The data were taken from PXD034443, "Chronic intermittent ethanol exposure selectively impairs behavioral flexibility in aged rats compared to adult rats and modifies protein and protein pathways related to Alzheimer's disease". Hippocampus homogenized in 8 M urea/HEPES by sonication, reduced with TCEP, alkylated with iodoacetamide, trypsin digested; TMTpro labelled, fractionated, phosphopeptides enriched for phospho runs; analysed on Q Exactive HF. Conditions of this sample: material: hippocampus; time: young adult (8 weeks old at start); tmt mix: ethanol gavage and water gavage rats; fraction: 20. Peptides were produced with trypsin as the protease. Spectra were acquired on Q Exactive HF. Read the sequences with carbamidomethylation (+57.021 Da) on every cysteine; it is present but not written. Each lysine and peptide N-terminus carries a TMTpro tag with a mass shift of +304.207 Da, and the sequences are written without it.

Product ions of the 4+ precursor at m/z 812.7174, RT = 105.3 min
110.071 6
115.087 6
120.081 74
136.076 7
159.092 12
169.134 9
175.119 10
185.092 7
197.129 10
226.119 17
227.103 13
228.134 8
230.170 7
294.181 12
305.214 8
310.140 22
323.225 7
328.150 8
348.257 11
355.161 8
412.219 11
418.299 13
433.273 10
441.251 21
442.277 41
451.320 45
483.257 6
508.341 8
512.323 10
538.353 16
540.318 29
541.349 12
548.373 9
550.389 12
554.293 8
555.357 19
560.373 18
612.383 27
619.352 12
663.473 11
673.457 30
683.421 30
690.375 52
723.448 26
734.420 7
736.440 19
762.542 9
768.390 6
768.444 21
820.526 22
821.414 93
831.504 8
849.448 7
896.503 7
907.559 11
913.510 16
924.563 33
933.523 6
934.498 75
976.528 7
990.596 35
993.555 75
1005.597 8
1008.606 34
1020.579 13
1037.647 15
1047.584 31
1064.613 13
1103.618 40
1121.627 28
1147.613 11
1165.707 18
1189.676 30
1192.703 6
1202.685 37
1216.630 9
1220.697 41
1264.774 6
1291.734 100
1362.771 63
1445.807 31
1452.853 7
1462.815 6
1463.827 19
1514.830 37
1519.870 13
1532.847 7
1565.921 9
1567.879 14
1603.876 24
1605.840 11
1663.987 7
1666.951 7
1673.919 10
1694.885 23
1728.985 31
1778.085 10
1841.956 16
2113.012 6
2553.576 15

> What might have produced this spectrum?
LAALFSTPETLAPPVFVPVPQETSK
Reliability: 99%
Competing matches: none close

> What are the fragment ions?
120.081 -> imm(F) | 294.181 -> internal PPV | 305.214 -> tag ion | 310.140 -> internal TPE-H2O | 328.150 -> internal TPE | 355.161 -> internal PQE | 418.299 -> b1 | 441.251 -> internal PPVF | 451.320 -> y1 | 538.353 -> y2 | 540.318 -> internal PPVFV | 560.373 -> b3 | 673.457 -> b4 | 768.444 -> y4 | 820.526 -> b5 | 896.503 -> y5 | 907.559 -> b6 | 976.528 -> y6-NH3 | 990.596 -> b7-H2O | 993.555 -> y6 | 1008.606 -> b7 | 1189.676 -> y8 | 1519.870 -> b12 | 1728.985 -> y13

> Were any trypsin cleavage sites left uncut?
The peptide contains none.

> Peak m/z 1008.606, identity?
For m/z 1008.606, the assignment is b7: the first 7 residues (LAALFST), charge 1+.

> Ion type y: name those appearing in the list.
y1, y2, y4, y5, y6, y8 and y13.

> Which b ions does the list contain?
b1, b3, b4, b5, b6, b7 and b12.